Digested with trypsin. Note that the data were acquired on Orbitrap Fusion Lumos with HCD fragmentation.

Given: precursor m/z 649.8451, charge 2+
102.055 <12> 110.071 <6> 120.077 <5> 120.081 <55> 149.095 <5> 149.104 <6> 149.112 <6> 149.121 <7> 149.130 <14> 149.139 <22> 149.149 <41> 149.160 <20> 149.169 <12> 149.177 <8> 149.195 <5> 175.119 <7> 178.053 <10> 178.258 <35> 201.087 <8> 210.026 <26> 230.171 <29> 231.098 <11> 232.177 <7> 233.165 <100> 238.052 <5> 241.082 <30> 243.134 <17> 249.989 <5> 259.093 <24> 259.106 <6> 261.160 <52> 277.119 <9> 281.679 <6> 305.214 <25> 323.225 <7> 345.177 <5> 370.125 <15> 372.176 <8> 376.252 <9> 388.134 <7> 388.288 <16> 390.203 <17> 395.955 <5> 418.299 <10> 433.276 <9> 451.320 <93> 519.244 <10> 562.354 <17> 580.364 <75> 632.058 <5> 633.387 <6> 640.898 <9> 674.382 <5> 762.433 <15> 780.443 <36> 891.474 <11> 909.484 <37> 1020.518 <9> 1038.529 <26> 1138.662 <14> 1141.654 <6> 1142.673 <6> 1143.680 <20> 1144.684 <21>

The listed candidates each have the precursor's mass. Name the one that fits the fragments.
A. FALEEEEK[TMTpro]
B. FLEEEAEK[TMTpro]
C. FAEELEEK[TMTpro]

B, sequence FLEEEAEK[TMTpro]. Looking at matched b and y ions, we get 2 for A, 8 for B and 2 for C.

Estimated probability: 0.98
Matched peaks:
imm. E	102.055
imm. F	120.081
int(EA)	201.087
int(EE-CO)	231.098
a2	233.165
int(EE-H2O)	241.082
int(LE)	243.134
int(EE)	259.093
b2	261.160
intact tag	305.214
int(EEE-H2O)	370.125
int(LEE)	372.176
int(EEE)	388.134
b3	390.203
y1	451.320
b4	519.244
y2-H2O	562.354
y2	580.364
y3-H2O	633.387
y4-H2O	762.433
y4	780.443
y5-H2O	891.474
y5	909.484
y6-H2O	1020.518
y6	1038.529